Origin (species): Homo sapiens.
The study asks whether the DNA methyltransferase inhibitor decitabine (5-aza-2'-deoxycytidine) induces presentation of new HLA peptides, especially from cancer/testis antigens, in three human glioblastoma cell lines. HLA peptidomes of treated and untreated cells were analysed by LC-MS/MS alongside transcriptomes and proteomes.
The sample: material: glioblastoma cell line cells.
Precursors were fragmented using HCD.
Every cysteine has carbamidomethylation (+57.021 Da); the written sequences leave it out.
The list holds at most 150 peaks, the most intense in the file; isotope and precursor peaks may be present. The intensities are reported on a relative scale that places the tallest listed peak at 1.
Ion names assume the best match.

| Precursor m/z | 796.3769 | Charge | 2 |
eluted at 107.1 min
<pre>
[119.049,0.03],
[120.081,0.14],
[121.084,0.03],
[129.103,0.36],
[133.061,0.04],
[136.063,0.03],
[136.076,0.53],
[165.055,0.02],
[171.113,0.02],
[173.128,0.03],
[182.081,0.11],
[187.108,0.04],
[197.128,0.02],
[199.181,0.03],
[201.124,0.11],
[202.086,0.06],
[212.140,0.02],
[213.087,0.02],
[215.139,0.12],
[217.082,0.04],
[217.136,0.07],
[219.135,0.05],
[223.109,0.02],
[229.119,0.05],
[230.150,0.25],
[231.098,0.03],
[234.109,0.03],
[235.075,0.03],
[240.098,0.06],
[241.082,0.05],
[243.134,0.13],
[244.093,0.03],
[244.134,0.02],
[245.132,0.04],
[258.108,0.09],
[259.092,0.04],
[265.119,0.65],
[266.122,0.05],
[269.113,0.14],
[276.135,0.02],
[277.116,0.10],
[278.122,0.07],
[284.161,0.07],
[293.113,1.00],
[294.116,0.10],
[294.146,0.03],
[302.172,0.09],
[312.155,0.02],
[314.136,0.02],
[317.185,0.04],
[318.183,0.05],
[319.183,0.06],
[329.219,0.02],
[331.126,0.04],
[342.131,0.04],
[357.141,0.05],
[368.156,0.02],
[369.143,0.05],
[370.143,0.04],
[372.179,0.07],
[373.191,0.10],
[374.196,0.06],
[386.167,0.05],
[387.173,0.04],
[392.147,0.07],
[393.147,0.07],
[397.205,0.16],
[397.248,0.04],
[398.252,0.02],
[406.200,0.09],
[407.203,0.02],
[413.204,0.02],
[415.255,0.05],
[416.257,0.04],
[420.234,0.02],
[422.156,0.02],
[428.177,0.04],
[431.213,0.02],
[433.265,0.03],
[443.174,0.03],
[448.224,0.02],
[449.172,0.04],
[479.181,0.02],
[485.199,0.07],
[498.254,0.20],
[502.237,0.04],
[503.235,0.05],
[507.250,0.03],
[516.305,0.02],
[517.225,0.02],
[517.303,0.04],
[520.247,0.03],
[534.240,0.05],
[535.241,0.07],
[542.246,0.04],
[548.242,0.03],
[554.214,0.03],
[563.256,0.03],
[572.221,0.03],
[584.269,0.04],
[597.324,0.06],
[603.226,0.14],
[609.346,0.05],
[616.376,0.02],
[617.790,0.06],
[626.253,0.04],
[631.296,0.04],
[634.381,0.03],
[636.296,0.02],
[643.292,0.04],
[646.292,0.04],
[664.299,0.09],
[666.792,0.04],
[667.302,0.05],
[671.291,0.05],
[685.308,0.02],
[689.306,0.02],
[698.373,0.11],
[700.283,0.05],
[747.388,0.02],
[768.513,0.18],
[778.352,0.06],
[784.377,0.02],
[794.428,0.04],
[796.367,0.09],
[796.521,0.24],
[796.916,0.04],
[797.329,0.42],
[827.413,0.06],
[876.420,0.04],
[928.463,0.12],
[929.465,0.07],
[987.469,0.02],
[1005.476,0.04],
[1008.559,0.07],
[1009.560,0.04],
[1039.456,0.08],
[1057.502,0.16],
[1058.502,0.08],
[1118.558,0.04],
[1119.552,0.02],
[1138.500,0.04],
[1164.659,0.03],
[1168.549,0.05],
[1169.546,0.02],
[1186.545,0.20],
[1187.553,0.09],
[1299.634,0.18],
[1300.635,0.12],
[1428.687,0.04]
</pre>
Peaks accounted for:
  182.08 y1 +Y
  269.11 y2 +S
  397.21 y3 +K
  498.25 y4 +T
  597.32 y5 +V
  698.37 y6 +T
  827.41 y7 +E
  928.46 y8 +T
  1057.50 y9 +E
  1186.55 y10 +E
  1299.63 y11 +I
  1428.69 y12 +E
  293.11 b2 +YE
  406.20 b3 +I
  535.24 b4 +E
  520.25 y9-H2O^2
  1168.55 y10-H2O
  517.23 b4-H2O
  265.12 a2
  796.37 prec^2
  173.13 TV-CO internal
  201.12 TV internal
  212.14 TK-H2O internal
  213.09 ET-H2O internal
  215.14 EI-CO internal
  230.15 TK internal
  231.10 ET internal
  241.08 EE-H2O internal
  243.13 EI internal
  259.09 EE internal
  284.16 TVT-H2O internal
  302.17 TVT internal
  317.19 TKS internal
  329.22 VTK internal
  372.18 EIE internal
  431.21 TETV internal
  136.08 imm Y
  266.12 a2 iso1
  294.12 b2 iso1
  407.20 b3 iso1
  929.47 y8 iso1
  1058.50 y9 iso1
  1169.55 y10-H2O iso1
  1187.55 y10 iso1
  1300.64 y11 iso1
Top hit: YEIEETETVTKSY (99%)
Monoisotopic mass: 1590.7301 Da; Mass error: +5.7 ppm; Intensity explained: 51%; From protein: Caldesmon (CALD1, Q05682); Location: 160-172; Measured neutral mass: 1590.739 Da; Order not shown by the fragments: none